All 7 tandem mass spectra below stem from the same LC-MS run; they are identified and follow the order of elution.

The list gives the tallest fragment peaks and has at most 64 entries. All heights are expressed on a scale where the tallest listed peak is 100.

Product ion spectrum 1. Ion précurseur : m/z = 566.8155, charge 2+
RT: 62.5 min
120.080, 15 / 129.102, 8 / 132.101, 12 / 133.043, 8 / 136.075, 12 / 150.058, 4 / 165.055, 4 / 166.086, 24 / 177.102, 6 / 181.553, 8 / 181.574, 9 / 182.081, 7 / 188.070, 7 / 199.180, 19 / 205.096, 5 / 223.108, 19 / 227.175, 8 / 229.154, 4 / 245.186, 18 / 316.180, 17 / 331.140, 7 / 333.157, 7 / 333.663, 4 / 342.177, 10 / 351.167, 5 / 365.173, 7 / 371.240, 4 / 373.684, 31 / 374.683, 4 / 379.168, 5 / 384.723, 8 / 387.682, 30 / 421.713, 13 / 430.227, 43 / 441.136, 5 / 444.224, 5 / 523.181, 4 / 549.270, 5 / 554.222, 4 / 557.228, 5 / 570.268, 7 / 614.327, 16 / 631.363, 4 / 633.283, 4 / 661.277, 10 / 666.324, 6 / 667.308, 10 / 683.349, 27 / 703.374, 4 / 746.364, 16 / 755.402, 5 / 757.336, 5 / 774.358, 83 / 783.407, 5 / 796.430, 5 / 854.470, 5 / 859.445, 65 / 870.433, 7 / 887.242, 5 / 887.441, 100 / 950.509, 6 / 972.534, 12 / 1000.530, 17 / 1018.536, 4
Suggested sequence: ITRENC[Carbamidomethyl]LIL via the M+1 peak
Probability correct: 0.99
Not ruled out: nothing close
Bonds covered: 6 of 8
Observed mass: 1131.616 Da (M+1 peak)
Order not fixed by the main ion series: T2-R3, E4-N5
Marked peaks:
120.080, 15 [n/a] / 129.102, 8 [n/a] / 132.101, 12 [y1] / 133.043, 8 [immonium C(cam)] / 136.075, 12 [n/a] / 150.058, 4 [n/a] / 165.055, 4 [n/a] / 166.086, 24 [n/a] / 177.102, 6 [n/a] / 181.553, 8 [n/a] / 181.574, 9 [n/a] / 182.081, 7 [n/a] / 188.070, 7 [n/a] / 199.180, 19 [n/a] / 205.096, 5 [n/a] / 223.108, 19 [n/a] / 227.175, 8 [y2-H2O] / 229.154, 4 [n/a] / 245.186, 18 [y2] / 316.180, 17 [n/a] / 331.140, 7 [n/a] / 333.157, 7 [n/a] / 333.663, 4 [n/a] / 342.177, 10 [n/a] / 351.167, 5 [n/a] / 365.173, 7 [n/a] / 371.240, 4 [b3] / 373.684, 31 [n/a] / 374.683, 4 [n/a] / 379.168, 5 [b6-NH3 2+] / 384.723, 8 [n/a] / 387.682, 30 [b6 2+] / 421.713, 13 [n/a] / 430.227, 43 [n/a] / 441.136, 5 [n/a] / 444.224, 5 [b7 2+] / 523.181, 4 [n/a] / 549.270, 5 [n/a] / 554.222, 4 [n/a] / 557.228, 5 [n/a] / 570.268, 7 [n/a] / 614.327, 16 [b5] / 631.363, 4 [n/a] / 633.283, 4 [n/a] / 661.277, 10 [n/a] / 666.324, 6 [n/a] / 667.308, 10 [n/a] / 683.349, 27 [n/a] / 703.374, 4 [n/a] / 746.364, 16 [a6] / 755.402, 5 [n/a] / 757.336, 5 [b6-NH3] / 774.358, 83 [b6] / 783.407, 5 [n/a] / 796.430, 5 [n/a] / 854.470, 5 [n/a] / 859.445, 65 [a7] / 870.433, 7 [n/a] / 887.242, 5 [n/a] / 887.441, 100 [b7] / 950.509, 6 [n/a] / 972.534, 12 [a8] / 1000.530, 17 [b8] / 1018.536, 4 [y8]

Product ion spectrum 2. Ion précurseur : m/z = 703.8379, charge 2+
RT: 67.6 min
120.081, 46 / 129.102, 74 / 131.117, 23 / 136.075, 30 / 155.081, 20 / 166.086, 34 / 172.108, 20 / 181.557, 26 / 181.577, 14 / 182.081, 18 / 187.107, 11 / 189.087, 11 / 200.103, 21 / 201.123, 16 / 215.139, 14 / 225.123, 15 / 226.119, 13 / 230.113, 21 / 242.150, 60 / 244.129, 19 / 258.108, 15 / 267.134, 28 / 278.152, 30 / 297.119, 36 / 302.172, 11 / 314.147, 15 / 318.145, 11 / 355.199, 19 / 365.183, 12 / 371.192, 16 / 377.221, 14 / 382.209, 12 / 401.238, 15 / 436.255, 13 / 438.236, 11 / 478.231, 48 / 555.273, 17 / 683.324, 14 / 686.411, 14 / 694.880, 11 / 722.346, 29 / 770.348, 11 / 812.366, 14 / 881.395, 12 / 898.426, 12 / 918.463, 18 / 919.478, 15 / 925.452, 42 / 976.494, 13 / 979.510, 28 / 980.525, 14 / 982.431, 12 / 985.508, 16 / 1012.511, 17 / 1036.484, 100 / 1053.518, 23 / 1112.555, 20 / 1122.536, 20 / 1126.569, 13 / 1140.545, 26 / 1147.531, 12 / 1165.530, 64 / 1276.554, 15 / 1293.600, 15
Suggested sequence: IQEPRWDQSTF
Probability correct: 0.99
Not ruled out: nothing close
Bonds covered: 7 of 10
Observed mass: 1405.661 Da
Order not fixed by the main ion series: P4-D7
Marked peaks:
120.081, 46 [immonium F] / 129.102, 74 [n/a] / 131.117, 23 [n/a] / 136.075, 30 [n/a] / 155.081, 20 [n/a] / 166.086, 34 [y1] / 172.108, 20 [n/a] / 181.557, 26 [n/a] / 181.577, 14 [n/a] / 182.081, 18 [n/a] / 187.107, 11 [n/a] / 189.087, 11 [n/a] / 200.103, 21 [n/a] / 201.123, 16 [n/a] / 215.139, 14 [n/a] / 225.123, 15 [b2-NH3] / 226.119, 13 [n/a] / 230.113, 21 [n/a] / 242.150, 60 [b2] / 244.129, 19 [n/a] / 258.108, 15 [n/a] / 267.134, 28 [y2] / 278.152, 30 [n/a] / 297.119, 36 [n/a] / 302.172, 11 [n/a] / 314.147, 15 [n/a] / 318.145, 11 [n/a] / 355.199, 19 [n/a] / 365.183, 12 [n/a] / 371.192, 16 [b3] / 377.221, 14 [n/a] / 382.209, 12 [n/a] / 401.238, 15 [n/a] / 436.255, 13 [n/a] / 438.236, 11 [n/a] / 478.231, 48 [n/a] / 555.273, 17 [n/a] / 683.324, 14 [PRWDQ internal] / 686.411, 14 [n/a] / 694.880, 11 [n/a] / 722.346, 29 [n/a] / 770.348, 11 [n/a] / 812.366, 14 [n/a] / 881.395, 12 [n/a] / 898.426, 12 [n/a] / 918.463, 18 [n/a] / 919.478, 15 [n/a] / 925.452, 42 [b7] / 976.494, 13 [n/a] / 979.510, 28 [n/a] / 980.525, 14 [n/a] / 982.431, 12 [n/a] / 985.508, 16 [n/a] / 1012.511, 17 [n/a] / 1036.484, 100 [y8] / 1053.518, 23 [b8] / 1112.555, 20 [a9] / 1122.536, 20 [b9-H2O] / 1126.569, 13 [n/a] / 1140.545, 26 [b9] / 1147.531, 12 [n/a] / 1165.530, 64 [y9] / 1276.554, 15 [y10-NH3] / 1293.600, 15 [y10]

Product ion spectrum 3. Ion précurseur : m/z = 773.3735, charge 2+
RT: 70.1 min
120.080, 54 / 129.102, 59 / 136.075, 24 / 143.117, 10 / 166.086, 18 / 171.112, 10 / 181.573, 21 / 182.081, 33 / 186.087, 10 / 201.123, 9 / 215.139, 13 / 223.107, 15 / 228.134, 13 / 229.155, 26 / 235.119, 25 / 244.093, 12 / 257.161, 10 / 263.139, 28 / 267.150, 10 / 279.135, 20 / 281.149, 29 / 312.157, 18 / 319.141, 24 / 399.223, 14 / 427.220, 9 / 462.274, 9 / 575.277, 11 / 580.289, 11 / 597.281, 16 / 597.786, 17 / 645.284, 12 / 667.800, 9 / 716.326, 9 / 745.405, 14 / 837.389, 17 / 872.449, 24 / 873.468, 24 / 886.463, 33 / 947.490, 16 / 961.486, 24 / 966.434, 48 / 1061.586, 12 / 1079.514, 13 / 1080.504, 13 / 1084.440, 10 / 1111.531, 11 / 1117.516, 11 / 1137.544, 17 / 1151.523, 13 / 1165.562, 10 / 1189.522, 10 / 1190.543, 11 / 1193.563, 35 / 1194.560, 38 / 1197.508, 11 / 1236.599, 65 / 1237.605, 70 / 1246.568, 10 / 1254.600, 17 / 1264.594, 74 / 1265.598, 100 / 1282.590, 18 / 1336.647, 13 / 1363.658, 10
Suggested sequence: FFERQEELGGAVY via the M+1 peak
Probability correct: 0.98
Not ruled out: nothing close
Bonds covered: 7 of 12
Observed mass: 1544.732 Da (M+1 peak)
Order not fixed by the main ion series: F1-R4, Q5-E6
Marked peaks:
120.080, 54 [immonium F] / 129.102, 59 [n/a] / 136.075, 24 [immonium Y] / 143.117, 10 [n/a] / 166.086, 18 [n/a] / 171.112, 10 [n/a] / 181.573, 21 [n/a] / 182.081, 33 [y1] / 186.087, 10 [GGA internal] / 201.123, 9 [n/a] / 215.139, 13 [n/a] / 223.107, 15 [n/a] / 228.134, 13 [LGG internal] / 229.155, 26 [n/a] / 235.119, 25 [n/a] / 244.093, 12 [n/a] / 257.161, 10 [n/a] / 263.139, 28 [y2-H2O] / 267.150, 10 [a2] / 279.135, 20 [n/a] / 281.149, 29 [y2] / 312.157, 18 [n/a] / 319.141, 24 [n/a] / 399.223, 14 [n/a] / 427.220, 9 [n/a] / 462.274, 9 [n/a] / 575.277, 11 [n/a] / 580.289, 11 [b4] / 597.281, 16 [b10 2+] / 597.786, 17 [b10 2+ isotope] / 645.284, 12 [n/a] / 667.800, 9 [n/a] / 716.326, 9 [n/a] / 745.405, 14 [n/a] / 837.389, 17 [b6] / 872.449, 24 [n/a] / 873.468, 24 [n/a] / 886.463, 33 [n/a] / 947.490, 16 [n/a] / 961.486, 24 [n/a] / 966.434, 48 [b7] / 1061.586, 12 [n/a] / 1079.514, 13 [b8] / 1080.504, 13 [n/a] / 1084.440, 10 [n/a] / 1111.531, 11 [n/a] / 1117.516, 11 [n/a] / 1137.544, 17 [n/a] / 1151.523, 13 [n/a] / 1165.562, 10 [a10] / 1189.522, 10 [n/a] / 1190.543, 11 [n/a] / 1193.563, 35 [b10] / 1194.560, 38 [b10 isotope] / 1197.508, 11 [n/a] / 1236.599, 65 [a11] / 1237.605, 70 [a11 isotope] / 1246.568, 10 [b11-H2O] / 1254.600, 17 [n/a] / 1264.594, 74 [b11] / 1265.598, 100 [b11 isotope] / 1282.590, 18 [n/a] / 1336.647, 13 [n/a] / 1363.658, 10 [b12]

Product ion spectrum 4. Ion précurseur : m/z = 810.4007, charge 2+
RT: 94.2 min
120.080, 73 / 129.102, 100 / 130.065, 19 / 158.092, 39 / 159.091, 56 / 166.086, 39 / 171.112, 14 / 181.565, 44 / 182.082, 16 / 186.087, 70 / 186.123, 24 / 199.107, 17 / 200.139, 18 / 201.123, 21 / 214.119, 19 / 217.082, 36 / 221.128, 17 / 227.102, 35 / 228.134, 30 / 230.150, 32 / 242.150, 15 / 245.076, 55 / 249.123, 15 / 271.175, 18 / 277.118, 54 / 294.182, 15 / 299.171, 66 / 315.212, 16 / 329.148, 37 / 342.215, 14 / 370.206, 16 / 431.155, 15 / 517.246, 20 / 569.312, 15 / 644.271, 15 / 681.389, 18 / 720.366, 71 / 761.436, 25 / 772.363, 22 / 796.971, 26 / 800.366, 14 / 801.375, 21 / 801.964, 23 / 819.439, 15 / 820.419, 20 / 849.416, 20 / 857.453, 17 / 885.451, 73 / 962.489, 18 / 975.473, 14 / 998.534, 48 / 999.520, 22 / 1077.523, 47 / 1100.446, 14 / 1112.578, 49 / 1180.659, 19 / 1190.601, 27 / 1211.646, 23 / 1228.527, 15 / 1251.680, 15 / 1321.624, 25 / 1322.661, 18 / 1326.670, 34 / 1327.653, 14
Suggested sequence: NAIATGKYPSWTFY via the M+1 peak
Probability correct: 0.85
Not ruled out: nothing close
Bonds covered: 6 of 13
Observed mass: 1618.787 Da (M+1 peak)
Order not fixed by the main ion series: N1-A2, T5-Y8, P9-T12
Marked peaks:
120.080, 73 [immonium F] / 129.102, 100 [n/a] / 130.065, 19 [n/a] / 158.092, 39 [a2] / 159.091, 56 [immonium W] / 166.086, 39 [n/a] / 171.112, 14 [n/a] / 181.565, 44 [n/a] / 182.082, 16 [y1] / 186.087, 70 [b2] / 186.123, 24 [n/a] / 199.107, 17 [n/a] / 200.139, 18 [n/a] / 201.123, 21 [n/a] / 214.119, 19 [n/a] / 217.082, 36 [n/a] / 221.128, 17 [n/a] / 227.102, 35 [n/a] / 228.134, 30 [n/a] / 230.150, 32 [n/a] / 242.150, 15 [n/a] / 245.076, 55 [n/a] / 249.123, 15 [n/a] / 271.175, 18 [a3] / 277.118, 54 [n/a] / 294.182, 15 [n/a] / 299.171, 66 [b3] / 315.212, 16 [n/a] / 329.148, 37 [y2] / 342.215, 14 [a4] / 370.206, 16 [b4] / 431.155, 15 [n/a] / 517.246, 20 [n/a] / 569.312, 15 [n/a] / 644.271, 15 [n/a] / 681.389, 18 [n/a] / 720.366, 71 [n/a] / 761.436, 25 [n/a] / 772.363, 22 [n/a] / 796.971, 26 [n/a] / 800.366, 14 [y6] / 801.375, 21 [p-NH3 2+] / 801.964, 23 [n/a] / 819.439, 15 [b8] / 820.419, 20 [n/a] / 849.416, 20 [n/a] / 857.453, 17 [n/a] / 885.451, 73 [n/a] / 962.489, 18 [n/a] / 975.473, 14 [n/a] / 998.534, 48 [n/a] / 999.520, 22 [n/a] / 1077.523, 47 [n/a] / 1100.446, 14 [n/a] / 1112.578, 49 [n/a] / 1180.659, 19 [n/a] / 1190.601, 27 [n/a] / 1211.646, 23 [n/a] / 1228.527, 15 [n/a] / 1251.680, 15 [n/a] / 1321.624, 25 [n/a] / 1322.661, 18 [n/a] / 1326.670, 34 [n/a] / 1327.653, 14 [n/a]

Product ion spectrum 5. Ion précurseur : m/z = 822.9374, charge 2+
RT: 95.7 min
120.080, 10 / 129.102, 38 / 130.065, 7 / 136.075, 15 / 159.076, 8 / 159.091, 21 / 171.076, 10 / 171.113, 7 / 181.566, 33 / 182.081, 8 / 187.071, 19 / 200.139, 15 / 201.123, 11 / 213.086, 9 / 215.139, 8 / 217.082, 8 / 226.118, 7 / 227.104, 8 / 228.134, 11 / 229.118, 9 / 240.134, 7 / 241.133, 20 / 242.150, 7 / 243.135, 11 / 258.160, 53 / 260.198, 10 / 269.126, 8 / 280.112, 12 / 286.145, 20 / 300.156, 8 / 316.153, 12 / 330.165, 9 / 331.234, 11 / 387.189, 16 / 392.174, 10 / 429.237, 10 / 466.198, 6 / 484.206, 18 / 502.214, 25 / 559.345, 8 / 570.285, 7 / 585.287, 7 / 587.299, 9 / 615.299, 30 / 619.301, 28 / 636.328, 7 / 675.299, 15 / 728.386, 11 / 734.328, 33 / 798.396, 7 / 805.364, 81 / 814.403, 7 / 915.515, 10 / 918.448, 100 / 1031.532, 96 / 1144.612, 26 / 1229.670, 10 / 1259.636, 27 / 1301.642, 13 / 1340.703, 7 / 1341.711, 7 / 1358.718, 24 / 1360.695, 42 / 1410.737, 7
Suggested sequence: WVESNLDQIEVAKL via the M+1 peak
Probability correct: 0.90
Not ruled out: nothing close
Bonds covered: 6 of 13
Observed mass: 1643.860 Da (M+1 peak)
Order not fixed by the main ion series: W1-V2, S4-L6, D7-I9, E10-V11, K13-L14
Marked peaks:
120.080, 10 [n/a] / 129.102, 38 [n/a] / 130.065, 7 [n/a] / 136.075, 15 [n/a] / 159.076, 8 [n/a] / 159.091, 21 [immonium W] / 171.076, 10 [n/a] / 171.113, 7 [n/a] / 181.566, 33 [n/a] / 182.081, 8 [n/a] / 187.071, 19 [n/a] / 200.139, 15 [n/a] / 201.123, 11 [n/a] / 213.086, 9 [n/a] / 215.139, 8 [n/a] / 217.082, 8 [n/a] / 226.118, 7 [n/a] / 227.104, 8 [n/a] / 228.134, 11 [n/a] / 229.118, 9 [n/a] / 240.134, 7 [n/a] / 241.133, 20 [n/a] / 242.150, 7 [n/a] / 243.135, 11 [n/a] / 258.160, 53 [a2] / 260.198, 10 [y2] / 269.126, 8 [n/a] / 280.112, 12 [n/a] / 286.145, 20 [n/a] / 300.156, 8 [n/a] / 316.153, 12 [n/a] / 330.165, 9 [n/a] / 331.234, 11 [y3] / 387.189, 16 [n/a] / 392.174, 10 [n/a] / 429.237, 10 [n/a] / 466.198, 6 [n/a] / 484.206, 18 [n/a] / 502.214, 25 [n/a] / 559.345, 8 [y5] / 570.285, 7 [n/a] / 585.287, 7 [n/a] / 587.299, 9 [n/a] / 615.299, 30 [n/a] / 619.301, 28 [n/a] / 636.328, 7 [n/a] / 675.299, 15 [n/a] / 728.386, 11 [n/a] / 734.328, 33 [n/a] / 798.396, 7 [n/a] / 805.364, 81 [n/a] / 814.403, 7 [n/a] / 915.515, 10 [y8] / 918.448, 100 [n/a] / 1031.532, 96 [n/a] / 1144.612, 26 [n/a] / 1229.670, 10 [y11] / 1259.636, 27 [n/a] / 1301.642, 13 [n/a] / 1340.703, 7 [y12-H2O] / 1341.711, 7 [y12-H2O isotope] / 1358.718, 24 [y12] / 1360.695, 42 [n/a] / 1410.737, 7 [n/a]

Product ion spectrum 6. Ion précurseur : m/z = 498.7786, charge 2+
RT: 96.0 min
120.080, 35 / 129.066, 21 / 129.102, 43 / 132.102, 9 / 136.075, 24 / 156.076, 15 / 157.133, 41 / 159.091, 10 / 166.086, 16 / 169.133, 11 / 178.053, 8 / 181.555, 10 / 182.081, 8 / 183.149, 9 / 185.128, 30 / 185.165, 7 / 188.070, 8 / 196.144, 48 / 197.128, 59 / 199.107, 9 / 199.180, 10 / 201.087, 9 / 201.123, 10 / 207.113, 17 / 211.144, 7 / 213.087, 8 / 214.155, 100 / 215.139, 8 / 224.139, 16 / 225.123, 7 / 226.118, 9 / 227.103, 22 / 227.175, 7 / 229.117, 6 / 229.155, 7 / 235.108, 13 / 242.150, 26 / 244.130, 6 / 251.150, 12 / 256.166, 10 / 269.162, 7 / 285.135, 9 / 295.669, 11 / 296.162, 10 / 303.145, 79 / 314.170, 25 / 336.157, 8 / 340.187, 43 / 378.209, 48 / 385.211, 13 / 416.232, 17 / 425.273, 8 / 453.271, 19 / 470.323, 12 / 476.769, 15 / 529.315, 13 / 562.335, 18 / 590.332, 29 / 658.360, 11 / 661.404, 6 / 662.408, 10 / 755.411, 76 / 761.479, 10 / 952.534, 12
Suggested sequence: QIPEIIHF
Probability correct: 0.99
Not ruled out: nothing close
Bonds covered: 6 of 7
Observed mass: 995.543 Da
Order not fixed by the main ion series: Q1-I2
Marked peaks:
120.080, 35 [immonium F] / 129.066, 21 [n/a] / 129.102, 43 [n/a] / 132.102, 9 [n/a] / 136.075, 24 [n/a] / 156.076, 15 [n/a] / 157.133, 41 [n/a] / 159.091, 10 [n/a] / 166.086, 16 [y1] / 169.133, 11 [n/a] / 178.053, 8 [n/a] / 181.555, 10 [n/a] / 182.081, 8 [n/a] / 183.149, 9 [n/a] / 185.128, 30 [n/a] / 185.165, 7 [n/a] / 188.070, 8 [n/a] / 196.144, 48 [n/a] / 197.128, 59 [n/a] / 199.107, 9 [n/a] / 199.180, 10 [n/a] / 201.087, 9 [n/a] / 201.123, 10 [n/a] / 207.113, 17 [n/a] / 211.144, 7 [n/a] / 213.087, 8 [n/a] / 214.155, 100 [a2] / 215.139, 8 [n/a] / 224.139, 16 [b2-H2O] / 225.123, 7 [b2-NH3] / 226.118, 9 [n/a] / 227.103, 22 [n/a] / 227.175, 7 [n/a] / 229.117, 6 [n/a] / 229.155, 7 [n/a] / 235.108, 13 [n/a] / 242.150, 26 [b2] / 244.130, 6 [n/a] / 251.150, 12 [n/a] / 256.166, 10 [n/a] / 269.162, 7 [n/a] / 285.135, 9 [y2-H2O] / 295.669, 11 [n/a] / 296.162, 10 [n/a] / 303.145, 79 [y2] / 314.170, 25 [n/a] / 336.157, 8 [n/a] / 340.187, 43 [IPE internal] / 378.209, 48 [y6 2+] / 385.211, 13 [n/a] / 416.232, 17 [y3] / 425.273, 8 [n/a] / 453.271, 19 [IPEI internal] / 470.323, 12 [n/a] / 476.769, 15 [n/a] / 529.315, 13 [y4] / 562.335, 18 [n/a] / 590.332, 29 [PEIIH internal] / 658.360, 11 [y5] / 661.404, 6 [n/a] / 662.408, 10 [n/a] / 755.411, 76 [y6] / 761.479, 10 [n/a] / 952.534, 12 [n/a]

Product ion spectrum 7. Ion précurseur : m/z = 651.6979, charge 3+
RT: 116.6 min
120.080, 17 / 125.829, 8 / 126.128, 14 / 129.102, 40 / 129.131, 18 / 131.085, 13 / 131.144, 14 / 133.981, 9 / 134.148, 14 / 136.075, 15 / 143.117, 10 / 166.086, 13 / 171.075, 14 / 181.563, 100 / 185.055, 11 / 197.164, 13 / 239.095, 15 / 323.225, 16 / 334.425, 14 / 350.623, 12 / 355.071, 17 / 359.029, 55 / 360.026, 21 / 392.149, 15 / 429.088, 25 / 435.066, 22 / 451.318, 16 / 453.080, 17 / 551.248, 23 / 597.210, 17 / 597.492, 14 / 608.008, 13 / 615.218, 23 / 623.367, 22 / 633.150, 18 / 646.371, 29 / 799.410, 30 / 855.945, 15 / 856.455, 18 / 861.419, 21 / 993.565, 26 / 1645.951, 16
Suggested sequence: KILPSYQEPHLPRQVF via the M+1 peak
Probability correct: 0.90
Not ruled out: nothing close
Bonds covered: 5 of 15
Observed mass: 1952.072 Da (M+1 peak)
Order not fixed by the main ion series: K1-I2, P4-E8, P9-L11, P12-V15
Marked peaks:
120.080, 17 [immonium F] / 125.829, 8 [n/a] / 126.128, 14 [n/a] / 129.102, 40 [n/a] / 129.131, 18 [n/a] / 131.085, 13 [n/a] / 131.144, 14 [n/a] / 133.981, 9 [n/a] / 134.148, 14 [n/a] / 136.075, 15 [immonium Y] / 143.117, 10 [n/a] / 166.086, 13 [y1] / 171.075, 14 [n/a] / 181.563, 100 [n/a] / 185.055, 11 [n/a] / 197.164, 13 [n/a] / 239.095, 15 [n/a] / 323.225, 16 [n/a] / 334.425, 14 [n/a] / 350.623, 12 [n/a] / 355.071, 17 [n/a] / 359.029, 55 [n/a] / 360.026, 21 [n/a] / 392.149, 15 [n/a] / 429.088, 25 [n/a] / 435.066, 22 [n/a] / 451.318, 16 [n/a] / 453.080, 17 [n/a] / 551.248, 23 [n/a] / 597.210, 17 [n/a] / 597.492, 14 [n/a] / 608.008, 13 [n/a] / 615.218, 23 [n/a] / 623.367, 22 [n/a] / 633.150, 18 [n/a] / 646.371, 29 [y5] / 799.410, 30 [y13 2+] / 855.945, 15 [y14 2+] / 856.455, 18 [n/a] / 861.419, 21 [n/a] / 993.565, 26 [y8] / 1645.951, 16 [n/a]

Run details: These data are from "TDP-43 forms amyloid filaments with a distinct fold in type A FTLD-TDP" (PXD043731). Biological source: Homo sapiens. The study determines cryo-EM structures of assembled TDP-43 filaments from prefrontal cortex of individuals with type A FTLD-TDP. Mass spectrometry of the sarkosyl-insoluble, pronase-treated filament fraction was used to identify post-translational modifications of assembled TDP-43. The two runs are STAGE-tip fractions of chymotryptic digests; there is no control group. Protein cleavage by chymotrypsin. Instrument used: Orbitrap Eclipse. Fragmentation used: HCD.